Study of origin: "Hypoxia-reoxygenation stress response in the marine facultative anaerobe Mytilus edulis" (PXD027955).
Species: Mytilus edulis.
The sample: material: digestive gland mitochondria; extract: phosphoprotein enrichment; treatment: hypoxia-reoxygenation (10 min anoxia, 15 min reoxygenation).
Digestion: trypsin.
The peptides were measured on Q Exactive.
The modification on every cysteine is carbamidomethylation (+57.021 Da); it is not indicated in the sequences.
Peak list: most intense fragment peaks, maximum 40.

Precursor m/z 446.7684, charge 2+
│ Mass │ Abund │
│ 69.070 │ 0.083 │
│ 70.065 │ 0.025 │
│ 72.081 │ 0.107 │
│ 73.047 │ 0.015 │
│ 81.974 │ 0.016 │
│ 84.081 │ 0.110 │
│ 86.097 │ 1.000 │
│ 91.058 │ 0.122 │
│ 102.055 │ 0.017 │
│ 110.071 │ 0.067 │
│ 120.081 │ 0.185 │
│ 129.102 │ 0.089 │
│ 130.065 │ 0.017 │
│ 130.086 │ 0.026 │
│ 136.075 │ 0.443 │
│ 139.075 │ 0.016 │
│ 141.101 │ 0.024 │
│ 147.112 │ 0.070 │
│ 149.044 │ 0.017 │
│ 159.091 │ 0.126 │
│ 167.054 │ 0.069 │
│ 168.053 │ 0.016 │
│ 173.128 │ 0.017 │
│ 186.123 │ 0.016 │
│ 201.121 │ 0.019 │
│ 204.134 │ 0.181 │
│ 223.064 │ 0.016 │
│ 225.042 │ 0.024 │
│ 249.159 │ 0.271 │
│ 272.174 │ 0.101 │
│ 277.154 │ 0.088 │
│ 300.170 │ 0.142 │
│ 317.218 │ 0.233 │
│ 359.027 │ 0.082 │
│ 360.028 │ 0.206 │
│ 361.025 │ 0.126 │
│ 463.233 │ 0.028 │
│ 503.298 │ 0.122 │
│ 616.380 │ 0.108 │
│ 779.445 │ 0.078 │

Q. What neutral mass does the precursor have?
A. Neutral mass: 891.522 Da; formula: (m/z − 1.00728) × 2.

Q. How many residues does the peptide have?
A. 7 residues long.

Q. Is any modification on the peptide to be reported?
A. No, nothing to report.

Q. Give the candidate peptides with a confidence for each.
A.
#1 IYLWLGK (0.99)

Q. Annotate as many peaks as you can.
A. y1+ at 147.11, y2+ at 204.13, y3+ at 317.22, y4+ at 503.30, y5+ at 616.38, y6+ at 779.45, b2+ at 277.15, y1-H2O+ at 129.10, y1-NH3+ at 130.09, y2-H2O+ at 186.12, a2+ at 249.16, internal-LW-CO at 272.17, internal-LW at 300.17, internal-YLW at 463.23, Imm-K-NH3 at 84.08, Imm-L/I at 86.10, Imm-Y at 136.08, Imm-W at 159.09

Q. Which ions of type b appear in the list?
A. b2.

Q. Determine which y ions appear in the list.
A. y1, y2, y3, y4, y5 and y6.